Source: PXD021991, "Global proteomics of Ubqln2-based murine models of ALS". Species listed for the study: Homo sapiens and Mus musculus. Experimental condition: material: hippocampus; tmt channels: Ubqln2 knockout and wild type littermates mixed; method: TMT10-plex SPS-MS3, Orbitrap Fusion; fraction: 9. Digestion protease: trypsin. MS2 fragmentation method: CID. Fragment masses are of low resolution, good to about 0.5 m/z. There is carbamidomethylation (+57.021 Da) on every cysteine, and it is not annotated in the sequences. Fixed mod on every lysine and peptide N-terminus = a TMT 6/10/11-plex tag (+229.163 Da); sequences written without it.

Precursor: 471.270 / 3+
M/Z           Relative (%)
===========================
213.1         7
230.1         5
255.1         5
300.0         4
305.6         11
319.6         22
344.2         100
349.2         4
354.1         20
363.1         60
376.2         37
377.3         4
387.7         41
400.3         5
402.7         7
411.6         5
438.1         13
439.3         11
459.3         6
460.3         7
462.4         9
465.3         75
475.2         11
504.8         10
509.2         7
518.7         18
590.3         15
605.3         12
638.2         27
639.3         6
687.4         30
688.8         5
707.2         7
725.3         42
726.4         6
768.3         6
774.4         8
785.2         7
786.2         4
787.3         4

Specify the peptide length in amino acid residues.
The peptide has 9 residues.

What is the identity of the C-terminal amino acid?
That is lysine (K).

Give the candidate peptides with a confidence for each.
AHAESPDVK (99%)

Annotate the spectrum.
344.2: y4^2+
465.3: p-H2O^3+
363.1: b5^2+
725.3: b5
387.7: y5^2+
376.2: y1
687.4: y4
638.2: b4
319.6: b4^2+
354.1: b5-H2O^2+
518.7: b8^2+
590.3: y3
438.1: b2
475.2: y2
774.4: y5
460.3: b7-H2O^2+
402.7: b6-H2O^2+
707.2: b5-H2O
509.2: b3
639.3: b4 13C
726.4: b5 13C
411.6: b6^2+
255.1: b3^2+
377.3: y1 13C

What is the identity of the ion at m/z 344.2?
m/z 344.2 is assigned as y4^2+, that is, the last 4 residues (PDVK), charge 2+.

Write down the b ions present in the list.
b2, b3, b4, b5, b6 and b8.